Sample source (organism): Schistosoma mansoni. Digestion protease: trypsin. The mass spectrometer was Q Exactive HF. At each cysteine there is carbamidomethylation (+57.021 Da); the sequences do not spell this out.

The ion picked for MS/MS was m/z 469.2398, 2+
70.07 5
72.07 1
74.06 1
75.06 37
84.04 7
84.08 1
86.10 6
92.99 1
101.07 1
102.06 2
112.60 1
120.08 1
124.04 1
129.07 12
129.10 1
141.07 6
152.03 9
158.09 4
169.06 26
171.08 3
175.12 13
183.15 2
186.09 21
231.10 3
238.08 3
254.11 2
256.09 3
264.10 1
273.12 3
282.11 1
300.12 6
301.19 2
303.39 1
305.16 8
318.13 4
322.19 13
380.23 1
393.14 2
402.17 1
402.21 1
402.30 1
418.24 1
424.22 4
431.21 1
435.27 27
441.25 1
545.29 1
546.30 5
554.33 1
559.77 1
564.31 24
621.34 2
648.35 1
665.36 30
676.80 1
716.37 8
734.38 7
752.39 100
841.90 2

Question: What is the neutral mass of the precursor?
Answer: That works out to 936.465 Da: (m/z − 1.00728) × 2.

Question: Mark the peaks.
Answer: 175.12 (y1 +R), 322.19 (y2 +F), 435.27 (y3 +I), 564.31 (y4 +E), 665.36 (y5 +T), 752.39 (y6 +S), 186.09 (b2 +GQ), 273.12 (b3 +S), 305.16 (y2-NH3), 418.24 (y3-NH3), 546.30 (y4-H2O), 734.38 (y6-H2O), 169.06 (b2-NH3), 256.09 (b3-NH3), 158.09 (a2), 231.10 (int(TE)), 300.12 (int(STE-H2O)), 318.13 (int(STE)), 431.21 (int(STEI)), 74.06 (Imm-T), 84.04 (Imm-E-H2O), 86.10 (Imm-L/I), 101.07 (Imm-Q), 102.06 (Imm-E), 120.08 (Imm-F)

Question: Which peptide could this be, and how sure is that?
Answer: {"GQSTEIFR": "99%"}

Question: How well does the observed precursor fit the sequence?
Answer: Calc. m/z 469.2405, error -1.5 ppm.

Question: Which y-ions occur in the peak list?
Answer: y1, y2, y3, y4, y5 and y6.

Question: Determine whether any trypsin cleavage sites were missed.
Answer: There are none.

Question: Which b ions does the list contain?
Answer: b2 and b3.